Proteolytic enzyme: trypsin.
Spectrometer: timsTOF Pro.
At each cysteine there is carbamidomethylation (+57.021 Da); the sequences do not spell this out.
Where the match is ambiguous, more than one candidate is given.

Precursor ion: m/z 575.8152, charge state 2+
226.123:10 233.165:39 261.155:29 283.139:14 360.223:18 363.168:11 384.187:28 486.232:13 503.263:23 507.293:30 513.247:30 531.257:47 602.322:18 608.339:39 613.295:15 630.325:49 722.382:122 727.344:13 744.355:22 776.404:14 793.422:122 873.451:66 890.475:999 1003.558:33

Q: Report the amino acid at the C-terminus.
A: That is lysine (K).

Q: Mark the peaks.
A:
* 360.223 = y3
* 507.293 = y4
* 608.339 = y5
* 722.382 = y6
* 793.422 = y7
* 1003.558 = y9
* 261.155 = b2
* 890.475 = b8
* 873.451 = b8-17
* 233.165 = a2
* 283.139 = internal PAN
* 363.168 = internal NTF
* 384.187 = internal PANT
* 531.257 = internal PANTF
* 630.325 = internal PANTFV

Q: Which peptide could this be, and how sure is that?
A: FLPANTFVNK
How sure: firm